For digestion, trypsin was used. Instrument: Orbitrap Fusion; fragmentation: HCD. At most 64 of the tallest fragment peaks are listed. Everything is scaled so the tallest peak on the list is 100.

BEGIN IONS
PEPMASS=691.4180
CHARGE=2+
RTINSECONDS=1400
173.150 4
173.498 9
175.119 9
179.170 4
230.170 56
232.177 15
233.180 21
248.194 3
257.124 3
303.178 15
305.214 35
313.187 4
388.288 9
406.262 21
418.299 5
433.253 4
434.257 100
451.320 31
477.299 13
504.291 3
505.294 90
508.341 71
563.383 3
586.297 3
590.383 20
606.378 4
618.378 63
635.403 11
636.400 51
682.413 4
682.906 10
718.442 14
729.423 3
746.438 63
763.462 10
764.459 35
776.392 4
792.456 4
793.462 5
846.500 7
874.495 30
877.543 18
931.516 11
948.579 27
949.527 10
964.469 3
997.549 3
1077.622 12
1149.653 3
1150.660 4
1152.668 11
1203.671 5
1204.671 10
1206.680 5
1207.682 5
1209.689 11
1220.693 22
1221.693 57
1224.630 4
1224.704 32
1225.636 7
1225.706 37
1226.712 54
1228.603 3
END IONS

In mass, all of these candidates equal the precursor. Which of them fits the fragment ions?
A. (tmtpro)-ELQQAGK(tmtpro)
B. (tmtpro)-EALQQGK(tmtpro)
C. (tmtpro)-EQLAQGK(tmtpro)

B, sequence (tmtpro)-EALQQGK(tmtpro).

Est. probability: 0.99
Fragment annotation: {"int(QQ)": 257.124, "intact tag": 305.214, "int(ALQ)": 313.187, "a1+": 406.262, "b1+": 434.257, "y1+": 451.320, "a2+": 477.299, "b2+": 505.294, "y2+": 508.341, "a3+": 590.383, "b3+": 618.378, "y3+": 636.400, "precursor-H2O++": 682.413, "precursor-NH3++": 682.906, "a4+": 718.442, "b4+": 746.438, "y4+": 764.459, "a5+": 846.500, "b5+": 874.495, "y5+": 877.543, "b6+": 931.516, "y6+": 948.579}